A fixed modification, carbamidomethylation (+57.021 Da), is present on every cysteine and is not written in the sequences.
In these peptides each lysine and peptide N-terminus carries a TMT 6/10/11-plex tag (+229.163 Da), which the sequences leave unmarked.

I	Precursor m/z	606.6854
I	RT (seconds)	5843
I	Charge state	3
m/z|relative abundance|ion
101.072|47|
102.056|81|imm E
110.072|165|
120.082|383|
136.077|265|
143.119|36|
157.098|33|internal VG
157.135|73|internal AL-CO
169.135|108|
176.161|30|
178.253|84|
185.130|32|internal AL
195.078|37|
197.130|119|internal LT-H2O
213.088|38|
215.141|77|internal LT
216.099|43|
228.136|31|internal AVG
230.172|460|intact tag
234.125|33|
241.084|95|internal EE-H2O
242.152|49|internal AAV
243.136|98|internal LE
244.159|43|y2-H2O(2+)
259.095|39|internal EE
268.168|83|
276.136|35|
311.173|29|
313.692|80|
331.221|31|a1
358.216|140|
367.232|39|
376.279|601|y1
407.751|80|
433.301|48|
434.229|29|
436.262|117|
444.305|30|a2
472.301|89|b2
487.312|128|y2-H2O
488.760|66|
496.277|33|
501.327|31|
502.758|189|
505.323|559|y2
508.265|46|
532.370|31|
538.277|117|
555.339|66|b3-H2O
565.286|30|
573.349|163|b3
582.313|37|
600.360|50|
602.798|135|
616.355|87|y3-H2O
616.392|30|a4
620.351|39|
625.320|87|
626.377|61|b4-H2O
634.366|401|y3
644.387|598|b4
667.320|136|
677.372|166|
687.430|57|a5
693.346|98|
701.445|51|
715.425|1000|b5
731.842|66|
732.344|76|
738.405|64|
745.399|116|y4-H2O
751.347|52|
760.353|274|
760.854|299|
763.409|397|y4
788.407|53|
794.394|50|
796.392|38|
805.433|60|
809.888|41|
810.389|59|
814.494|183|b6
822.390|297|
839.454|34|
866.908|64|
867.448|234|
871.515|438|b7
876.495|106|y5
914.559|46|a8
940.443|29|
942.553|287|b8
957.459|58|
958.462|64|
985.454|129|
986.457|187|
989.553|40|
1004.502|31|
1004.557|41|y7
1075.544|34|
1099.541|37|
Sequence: ELTAAVGALEEEK
Confidence in the match: near certain, 99%
PTMs: only the fixed ones
Elemental formula: C74[13C]8H138N16[15N]2O27
Monoisotopic mass: 1817.0188 Da
Precursor mass error: +8.6 ppm
Intensity explained: 54%
Backbone bonds with an ion: 11 of 12
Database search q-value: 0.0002
Source protein: Cobalamin B12-binding domain protein (Dhaf_1835, B8FQI7)
Position in protein: 6-18
Precursor neutral mass: 1817.034 Da

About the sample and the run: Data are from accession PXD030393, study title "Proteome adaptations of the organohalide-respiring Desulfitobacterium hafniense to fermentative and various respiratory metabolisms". The sample originates from Desulfitobacterium hafniense DCB-2. Recorded for this sample: strain: DCB-2; material: cells; extract: OFF-Gel peptide fraction; fraction: 01. Proteins were proteolysed with trypsin. Mass spectrometer Orbitrap Fusion Lumos, fragmentation HCD.